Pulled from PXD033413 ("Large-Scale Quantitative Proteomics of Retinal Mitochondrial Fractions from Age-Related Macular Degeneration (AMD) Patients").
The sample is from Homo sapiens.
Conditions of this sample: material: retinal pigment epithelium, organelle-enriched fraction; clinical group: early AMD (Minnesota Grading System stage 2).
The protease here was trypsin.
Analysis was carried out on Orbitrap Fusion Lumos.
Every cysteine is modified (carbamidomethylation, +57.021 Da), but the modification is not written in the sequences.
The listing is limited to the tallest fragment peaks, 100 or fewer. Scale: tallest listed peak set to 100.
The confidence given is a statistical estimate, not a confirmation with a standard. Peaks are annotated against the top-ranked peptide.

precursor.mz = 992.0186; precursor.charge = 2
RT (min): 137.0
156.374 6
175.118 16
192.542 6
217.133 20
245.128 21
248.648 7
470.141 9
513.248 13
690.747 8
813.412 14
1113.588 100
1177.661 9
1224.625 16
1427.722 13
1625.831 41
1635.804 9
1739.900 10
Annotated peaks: 1113.588 (y11), 1625.831 (y15), 245.128 (b2), 217.133 (a2), 1224.625 (y12-NH3), 175.118 (y1), 813.412 (y15^2), 1427.722 (y13)
ID: FPLPTWQPVTAVGEGLDR
Confidence: fairly high
Close rivals: none in contention
PTMs: none; Precursor error: -1.8 ppm; Bonds covered: 5 of 17; Organism: Homo sapiens